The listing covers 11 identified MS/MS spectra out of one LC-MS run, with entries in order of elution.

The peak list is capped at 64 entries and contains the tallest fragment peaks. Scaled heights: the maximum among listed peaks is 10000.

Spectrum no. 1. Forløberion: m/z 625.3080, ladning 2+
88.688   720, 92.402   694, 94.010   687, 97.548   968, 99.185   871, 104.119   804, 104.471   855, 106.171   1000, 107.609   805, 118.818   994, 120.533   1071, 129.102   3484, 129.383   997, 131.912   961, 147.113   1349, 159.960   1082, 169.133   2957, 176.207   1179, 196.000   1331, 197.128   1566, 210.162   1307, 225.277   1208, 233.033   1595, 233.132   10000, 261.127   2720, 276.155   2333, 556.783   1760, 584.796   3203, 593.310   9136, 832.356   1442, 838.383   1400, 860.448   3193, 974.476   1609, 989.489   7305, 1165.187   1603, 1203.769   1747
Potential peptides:
* M(+15.99)IEENKNVEK: fairly confident
Calculated monoisotopic mass: 1248.6020 Da; Error: -0.4 ppm; Measured neutral mass: 1248.601 Da
Peaks accounted for:
  129.102 y1-18
  147.113 y1
  197.128 b2-64
  233.132 a2
  261.127 b2
  276.155 y2
  593.310 p-64^2
  860.448 y7
  989.489 y8

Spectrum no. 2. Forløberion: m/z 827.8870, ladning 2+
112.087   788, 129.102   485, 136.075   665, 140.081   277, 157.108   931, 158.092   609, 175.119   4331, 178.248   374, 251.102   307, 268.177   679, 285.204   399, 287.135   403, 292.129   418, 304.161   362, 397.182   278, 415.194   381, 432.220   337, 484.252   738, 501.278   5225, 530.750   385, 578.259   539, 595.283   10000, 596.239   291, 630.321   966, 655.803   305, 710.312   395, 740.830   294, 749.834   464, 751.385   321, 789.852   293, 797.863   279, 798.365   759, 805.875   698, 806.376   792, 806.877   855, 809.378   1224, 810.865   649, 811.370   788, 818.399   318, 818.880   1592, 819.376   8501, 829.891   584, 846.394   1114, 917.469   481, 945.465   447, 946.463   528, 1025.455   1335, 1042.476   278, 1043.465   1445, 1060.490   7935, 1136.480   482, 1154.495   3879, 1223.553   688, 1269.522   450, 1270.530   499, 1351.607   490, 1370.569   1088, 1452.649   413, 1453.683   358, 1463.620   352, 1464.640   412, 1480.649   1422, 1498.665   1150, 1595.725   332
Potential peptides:
* RKTDESEVDYQER: confident
Calculated monoisotopic mass: 1653.7594 Da; Error: +0.0 ppm; Measured neutral mass: 1653.759 Da
Peaks accounted for:
  112.087 imm(R-17)
  136.075 imm(Y)
  157.108 y1-18
  158.092 y1-17
  175.119 y1
  268.177 b2-17
  285.204 b2
  287.135 y2-17
  292.129 int(YQ)
  304.161 y2
  415.194 y3-17
  432.220 y3
  484.252 b4-17
  501.278 b4
  530.750 b9^2
  578.259 y4-17
  595.283 y4
  630.321 b5
  710.312 y5
  740.830 b12^2
  749.834 y12^2
  809.378 y6
  818.399 a7
  818.880 p-18^2
  819.376 p-17^2
  846.394 b7
  917.469 a8
  945.465 b8
  946.463 b8 13C
  1025.455 y8
  1042.476 b9-18
  1043.465 b9-17
  1060.490 b9
  1136.480 y9-18
  1154.495 y9
  1223.553 b10
  1269.522 y10
  1270.530 y10 13C
  1351.607 b11
  1370.569 y11
  1463.620 b12-17
  1480.649 b12
  1498.665 y12

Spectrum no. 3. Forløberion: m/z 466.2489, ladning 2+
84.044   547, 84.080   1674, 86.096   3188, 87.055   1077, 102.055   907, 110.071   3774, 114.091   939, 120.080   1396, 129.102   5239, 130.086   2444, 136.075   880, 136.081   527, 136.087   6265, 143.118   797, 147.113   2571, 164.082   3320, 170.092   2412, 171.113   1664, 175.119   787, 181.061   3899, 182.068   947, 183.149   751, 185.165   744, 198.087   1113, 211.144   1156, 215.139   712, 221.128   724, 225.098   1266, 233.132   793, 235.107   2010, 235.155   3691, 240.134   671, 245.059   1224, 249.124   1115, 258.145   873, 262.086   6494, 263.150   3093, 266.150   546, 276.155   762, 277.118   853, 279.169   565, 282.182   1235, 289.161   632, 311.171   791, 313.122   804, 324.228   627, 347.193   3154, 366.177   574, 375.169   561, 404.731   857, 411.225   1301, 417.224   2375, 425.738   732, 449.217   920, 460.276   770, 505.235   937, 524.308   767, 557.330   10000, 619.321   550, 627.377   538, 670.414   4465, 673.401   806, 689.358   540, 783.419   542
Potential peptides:
* NM(+15.99)LPLAEK: confident
Calculated monoisotopic mass: 930.4845 Da; Error: -1.3 ppm; Measured neutral mass: 930.483 Da
Peaks accounted for:
  84.044 imm(E-18)
  84.080 imm(K-17)
  86.096 imm(L/I)
  87.055 a1
  102.055 imm(E)
  129.102 y1-18
  130.086 y1-17
  147.113 y1
  198.087 b2-64
  245.059 b2-17
  258.145 y2-18
  262.086 b2
  276.155 y2
  279.169 y5^2
  282.182 int(PLA)
  311.171 b3-64
  324.228 int(LPL)
  347.193 y3
  375.169 b3
  411.225 int(PLAE)
  460.276 y4
  557.330 y5
  670.414 y6

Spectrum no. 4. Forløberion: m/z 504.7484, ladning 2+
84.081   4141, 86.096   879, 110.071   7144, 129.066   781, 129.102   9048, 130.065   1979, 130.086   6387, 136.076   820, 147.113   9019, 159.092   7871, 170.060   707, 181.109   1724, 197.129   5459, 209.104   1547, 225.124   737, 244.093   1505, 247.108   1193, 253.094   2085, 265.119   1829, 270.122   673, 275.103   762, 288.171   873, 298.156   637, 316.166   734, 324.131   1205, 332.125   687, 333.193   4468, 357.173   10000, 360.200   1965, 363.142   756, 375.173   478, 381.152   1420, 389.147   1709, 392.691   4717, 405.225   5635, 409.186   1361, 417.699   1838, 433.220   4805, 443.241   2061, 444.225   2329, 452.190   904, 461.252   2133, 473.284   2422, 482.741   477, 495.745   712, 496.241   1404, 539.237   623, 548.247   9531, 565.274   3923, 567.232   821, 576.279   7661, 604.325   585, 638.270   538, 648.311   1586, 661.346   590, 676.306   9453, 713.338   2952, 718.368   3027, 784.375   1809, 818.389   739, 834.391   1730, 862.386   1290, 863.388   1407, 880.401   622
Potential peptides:
* (-17.03)-QIAHDQWK: confident
Calculated monoisotopic mass: 1007.4825 Da; Error: -0.2 ppm; Measured neutral mass: 1007.482 Da
Peaks accounted for:
  84.081 imm(K-17)
  86.096 imm(L/I)
  110.071 imm(H)
  129.102 y1-18
  130.086 y1-17
  147.113 y1
  159.092 imm(W)
  181.109 int(AH-28)
  197.129 a2
  209.104 int(AH)
  225.124 b2
  244.093 int(DQ)
  253.094 int(HD)
  316.166 y2-17
  324.131 int(AHD)
  333.193 y2
  357.173 y5^2
  381.152 int(HDQ)
  392.691 y6^2
  405.225 a4
  433.220 b4
  443.241 y3-18
  444.225 y3-17
  452.190 int(AHDQ)
  461.252 y3
  495.745 p-18^2
  496.241 p-17^2
  548.247 b5
  567.232 int(HDQW)
  576.279 y4
  648.311 a6
  676.306 b6
  713.338 y5
  784.375 y6
  834.391 a7
  862.386 b7
  863.388 b7 13C
Likely co-fragmented peptide: EYGGMLANR (2+, m/z 505.74): y3 360.200, y4 473.284, y5 604.325, y6 661.346, y7 718.368

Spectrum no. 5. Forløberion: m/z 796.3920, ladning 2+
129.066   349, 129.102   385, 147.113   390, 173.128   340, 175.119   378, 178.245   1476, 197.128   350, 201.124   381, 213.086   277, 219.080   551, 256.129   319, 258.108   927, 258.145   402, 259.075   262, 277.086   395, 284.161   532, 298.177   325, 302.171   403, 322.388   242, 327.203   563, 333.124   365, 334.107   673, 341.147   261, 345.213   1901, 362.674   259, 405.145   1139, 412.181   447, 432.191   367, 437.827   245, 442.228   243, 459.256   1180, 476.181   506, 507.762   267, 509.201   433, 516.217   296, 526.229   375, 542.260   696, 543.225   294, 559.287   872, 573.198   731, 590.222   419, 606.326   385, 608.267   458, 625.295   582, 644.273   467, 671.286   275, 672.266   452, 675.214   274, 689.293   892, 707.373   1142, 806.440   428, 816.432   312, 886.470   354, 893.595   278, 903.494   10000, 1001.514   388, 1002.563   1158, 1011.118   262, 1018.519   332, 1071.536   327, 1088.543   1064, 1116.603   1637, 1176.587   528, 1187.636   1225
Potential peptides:
* AGEM(+15.99)ANVPVTFNPTK: confident
Calculated monoisotopic mass: 1590.7712 Da; Error: -1.1 ppm; Measured neutral mass: 1590.769 Da
Peaks accounted for:
  129.066 b2
  129.102 y1-18
  147.113 y1
  173.128 int(VT-28)
  197.128 int(VP)
  201.124 int(VT)
  219.080 int(M(+15.99)A)
  258.108 b3
  259.075 int(EM(+15.99)-18)
  277.086 int(EM(+15.99))
  298.177 int(PVT)
  327.203 y3-18
  333.124 int(M(+15.99)AN)
  334.107 int(GEM(+15.99))
  341.147 b4-64
  345.213 y3
  405.145 b4
  412.181 b5-64
  432.191 int(M(+15.99)ANV)
  442.228 y4-17
  459.256 y4
  476.181 b5
  526.229 b6-64
  559.287 int(PVTFN)
  573.198 b6-17
  590.222 b6
  606.326 y5
  625.295 b7-64
  671.286 b7-18
  672.266 b7-17
  689.293 b7
  707.373 y6
  806.440 y7
  886.470 y8-17
  903.494 y8
  1002.563 y9
  1116.603 y10
  1187.636 y11

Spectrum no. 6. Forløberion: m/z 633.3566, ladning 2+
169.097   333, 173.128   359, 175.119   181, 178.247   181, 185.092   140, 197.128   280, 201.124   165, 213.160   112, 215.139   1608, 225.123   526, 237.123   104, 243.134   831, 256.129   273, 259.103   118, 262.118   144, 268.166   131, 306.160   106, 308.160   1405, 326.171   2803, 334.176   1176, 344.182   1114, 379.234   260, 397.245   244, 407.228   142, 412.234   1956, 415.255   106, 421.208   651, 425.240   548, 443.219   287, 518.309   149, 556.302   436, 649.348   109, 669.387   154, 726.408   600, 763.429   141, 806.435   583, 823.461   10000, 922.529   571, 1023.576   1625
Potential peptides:
* EITVPGILHMR: confident
Calculated monoisotopic mass: 1264.6962 Da; Error: +1.9 ppm; Measured neutral mass: 1264.699 Da
Peaks accounted for:
  173.128 int(TV-28)
  175.119 y1
  197.128 int(VP)
  201.124 int(TV)
  215.139 a2
  225.123 b2-18
  243.134 b2
  268.166 int(PGI)
  306.160 y2
  326.171 b3-18
  344.182 b3
  412.234 y7^2
  425.240 b4-18
  443.219 y3
  518.309 int(PGILH)
  556.302 y4
  649.348 int(PGILHM)
  669.387 y5
  726.408 y6
  806.435 y7-17
  823.461 y7
  922.529 y8
  1023.576 y9

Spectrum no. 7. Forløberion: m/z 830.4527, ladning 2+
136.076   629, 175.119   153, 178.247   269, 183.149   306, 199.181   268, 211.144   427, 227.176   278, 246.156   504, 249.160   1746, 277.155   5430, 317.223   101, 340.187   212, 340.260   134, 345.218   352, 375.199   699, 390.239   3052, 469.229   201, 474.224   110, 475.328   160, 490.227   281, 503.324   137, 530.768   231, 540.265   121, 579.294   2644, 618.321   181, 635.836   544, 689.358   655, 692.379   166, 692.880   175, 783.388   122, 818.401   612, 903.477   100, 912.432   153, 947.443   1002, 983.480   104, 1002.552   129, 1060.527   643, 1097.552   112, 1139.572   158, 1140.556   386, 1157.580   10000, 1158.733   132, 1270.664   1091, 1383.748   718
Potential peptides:
* YLLLPIEEAKDEAR: confident
Calculated monoisotopic mass: 1658.8879 Da; Error: +1.8 ppm; Measured neutral mass: 1658.891 Da
Peaks accounted for:
  136.076 imm(Y)
  175.119 y1
  183.149 int(LP-28)
  199.181 int(LL-28)
  211.144 int(LP)
  227.176 int(LL)
  246.156 y2
  249.160 a2
  277.155 b2
  340.187 int(PIE)
  340.260 int(LLL)
  375.199 y3
  390.239 b3
  469.229 int(PIEE)
  474.224 y8^2
  475.328 a4
  490.227 y4
  503.324 b4
  530.768 y9^2
  540.265 int(PIEEA)
  579.294 y10^2
  618.321 y5
  635.836 y11^2
  689.358 y6
  692.379 y12^2
  692.880 y12^2 13C
  818.401 y7
  947.443 y8
  1060.527 y9
  1139.572 y10-18
  1140.556 y10-17
  1157.580 y10
  1270.664 y11
  1383.748 y12

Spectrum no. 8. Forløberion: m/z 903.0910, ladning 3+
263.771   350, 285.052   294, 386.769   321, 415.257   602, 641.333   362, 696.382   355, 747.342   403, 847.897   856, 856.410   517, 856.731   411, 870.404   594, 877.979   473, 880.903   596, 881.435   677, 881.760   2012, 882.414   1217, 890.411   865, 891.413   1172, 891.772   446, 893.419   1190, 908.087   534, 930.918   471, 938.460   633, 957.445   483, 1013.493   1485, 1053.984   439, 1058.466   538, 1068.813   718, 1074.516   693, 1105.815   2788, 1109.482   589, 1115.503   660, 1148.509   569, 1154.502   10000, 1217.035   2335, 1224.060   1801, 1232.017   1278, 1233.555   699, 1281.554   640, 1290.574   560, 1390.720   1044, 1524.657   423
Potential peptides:
* KLTEEM(+15.99)GYFVDLDHPYITYDNK: fairly confident
Calculated monoisotopic mass: 2706.2523 Da; Error: -0.4 ppm; Species: Prevotella intermedia; Measured neutral mass: 2706.251 Da
Peaks accounted for:
  747.342 y12^2
  847.897 b14^2
  870.404 y14^2
  881.760 p-64^3
  1013.493 y8
  1053.984 y17^2
  1109.482 y18-18^2
  1115.503 b9
  1224.060 b20^2
  1233.555 y20^2
  1281.554 y21-17^2

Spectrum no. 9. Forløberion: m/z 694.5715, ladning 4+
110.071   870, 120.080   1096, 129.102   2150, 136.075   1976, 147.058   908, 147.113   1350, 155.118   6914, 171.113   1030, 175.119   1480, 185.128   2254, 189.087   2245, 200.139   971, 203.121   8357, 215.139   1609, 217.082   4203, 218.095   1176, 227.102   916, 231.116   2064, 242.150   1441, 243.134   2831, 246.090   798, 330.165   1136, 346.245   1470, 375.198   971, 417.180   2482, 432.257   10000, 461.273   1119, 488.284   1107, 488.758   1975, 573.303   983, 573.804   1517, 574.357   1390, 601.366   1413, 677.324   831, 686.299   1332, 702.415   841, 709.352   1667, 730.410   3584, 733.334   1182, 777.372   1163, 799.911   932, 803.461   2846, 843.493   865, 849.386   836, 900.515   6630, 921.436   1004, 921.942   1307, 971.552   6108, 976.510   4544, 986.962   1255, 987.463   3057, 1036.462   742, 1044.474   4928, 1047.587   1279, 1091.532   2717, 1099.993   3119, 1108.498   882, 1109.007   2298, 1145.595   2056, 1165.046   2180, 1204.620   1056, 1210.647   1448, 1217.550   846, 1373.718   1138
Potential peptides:
* VMSELQDMDESHYYMITQLDAKK: confident
Calculated monoisotopic mass: 2774.2601 Da; Error: -1.2 ppm; Measured neutral mass: 2774.257 Da
Peaks accounted for:
  110.071 imm(H)
  129.102 y1-18
  136.075 imm(Y)
  147.113 y1
  203.121 a2
  231.116 b2
  330.165 int(SEL)
  346.245 y3
  461.273 y4
  574.357 y5
  702.415 y6
  803.461 y7
  921.436 y15^2
  921.942 y15^2 13C
  986.962 y16^2
  1044.474 y17^2
  1047.587 y9
  1099.993 y18-17^2
  1108.498 y18^2
  1109.007 y18^2 13C
  1165.046 y19^2
  1210.647 y10
  1373.718 y11
Likely co-fragmented peptide: IAIDPAVGLNDYK (2+, m/z 694.87): b2 185.128, y6 709.352, y9 976.510, y10 1091.532, y11 1204.620

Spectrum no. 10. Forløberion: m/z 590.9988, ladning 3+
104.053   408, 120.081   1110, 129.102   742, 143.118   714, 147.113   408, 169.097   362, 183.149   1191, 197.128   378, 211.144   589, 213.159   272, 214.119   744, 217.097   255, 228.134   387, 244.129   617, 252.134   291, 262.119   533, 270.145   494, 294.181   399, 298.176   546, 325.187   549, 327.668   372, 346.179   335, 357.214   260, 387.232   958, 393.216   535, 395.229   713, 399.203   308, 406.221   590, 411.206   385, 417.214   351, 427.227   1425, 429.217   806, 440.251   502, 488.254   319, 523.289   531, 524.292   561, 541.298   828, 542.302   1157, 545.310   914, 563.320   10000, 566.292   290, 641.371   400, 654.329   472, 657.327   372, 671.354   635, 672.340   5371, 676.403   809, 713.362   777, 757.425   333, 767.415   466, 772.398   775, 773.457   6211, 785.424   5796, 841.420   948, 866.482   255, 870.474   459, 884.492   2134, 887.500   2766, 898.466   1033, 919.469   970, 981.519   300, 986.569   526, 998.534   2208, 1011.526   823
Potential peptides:
* KDPVTMLVNPLPATFK: confident
Calculated monoisotopic mass: 1769.9750 Da; Error: -0.2 ppm; Measured neutral mass: 1769.975 Da
Peaks accounted for:
  104.053 imm(M)
  120.081 imm(F)
  129.102 y1-18
  147.113 y1
  169.097 int(PA)
  183.149 int(PL-28)
  197.128 int(PV)
  211.144 int(PL)
  213.159 int(LV)
  214.119 int(VN)
  244.129 b2
  252.134 int(PAT-18)
  270.145 int(PAT)
  294.181 y2
  298.176 int(PVT)
  325.187 int(NPL)
  327.668 b6-18^2
  346.179 int(TML)
  387.232 y7^2
  393.216 b7^2
  395.229 y3
  417.214 int(PATF)
  429.217 int(PVTM)
  440.251 b4
  523.289 b5-18
  541.298 b5
  542.302 int(PVTML)
  545.310 y5-18
  563.320 y5
  641.371 int(PVTMLV)
  654.329 b6-18
  672.340 b6
  676.403 y6
  757.425 a7
  767.415 b7-18
  773.457 y7
  785.424 b7
  866.482 b8-18
  870.474 y8-17
  884.492 b8
  887.500 y8
  986.569 y9
  998.534 b9

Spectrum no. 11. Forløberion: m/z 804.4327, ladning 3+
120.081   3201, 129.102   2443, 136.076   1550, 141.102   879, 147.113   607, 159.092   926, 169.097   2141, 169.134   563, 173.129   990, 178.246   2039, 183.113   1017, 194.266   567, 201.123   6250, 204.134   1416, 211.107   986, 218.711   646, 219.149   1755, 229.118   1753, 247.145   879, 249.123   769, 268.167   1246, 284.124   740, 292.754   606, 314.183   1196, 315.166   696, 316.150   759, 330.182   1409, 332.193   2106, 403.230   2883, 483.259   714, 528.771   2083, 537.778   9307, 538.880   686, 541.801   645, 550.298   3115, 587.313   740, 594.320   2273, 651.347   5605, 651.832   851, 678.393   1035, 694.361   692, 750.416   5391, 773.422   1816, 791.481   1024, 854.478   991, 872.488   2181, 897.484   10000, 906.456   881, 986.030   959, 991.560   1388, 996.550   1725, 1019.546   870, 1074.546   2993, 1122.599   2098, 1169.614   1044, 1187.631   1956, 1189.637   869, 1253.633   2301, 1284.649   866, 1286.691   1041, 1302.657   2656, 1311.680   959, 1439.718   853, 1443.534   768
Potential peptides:
* EVPAVKEFTVSDLVFVTFAQGK: confident
Calculated monoisotopic mass: 2410.2784 Da; Error: -0.9 ppm; Measured neutral mass: 2410.276 Da
Peaks accounted for:
  120.081 imm(F)
  129.102 y1-18
  147.113 y1
  201.123 a2
  204.134 y2
  211.107 b2-18
  219.149 int(VF-28)
  229.118 b2
  247.145 int(VF)
  249.123 int(FT)
  268.167 int(VPA)
  314.183 y3-18
  315.166 y3-17
  316.150 int(SDL)
  332.193 y3
  403.230 y4
  541.801 b10-18^2
  550.298 y5
  594.320 b11^2
  651.347 y6
  651.832 b12^2
  750.416 y7
  897.484 y8
  996.550 y9
  1169.614 b11-18
  1187.631 b11
  1284.649 b12-18
  1302.657 b12
Likely co-fragmented peptide: APWMMAEIGIIYGR (2+, m/z 804.41): b2 169.097, y6 678.393, y7 791.481, y9 991.560, y10 1122.599, y11 1253.633, y12 1439.718

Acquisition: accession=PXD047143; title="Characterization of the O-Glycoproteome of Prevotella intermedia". The sample analysed here came from Prevotella intermedia ATCC 25611 = DSM 20706. Conditions of this sample: strain: ATCC 25611. Digestion enzyme: trypsin. The mass spectrometer was Orbitrap Fusion Lumos.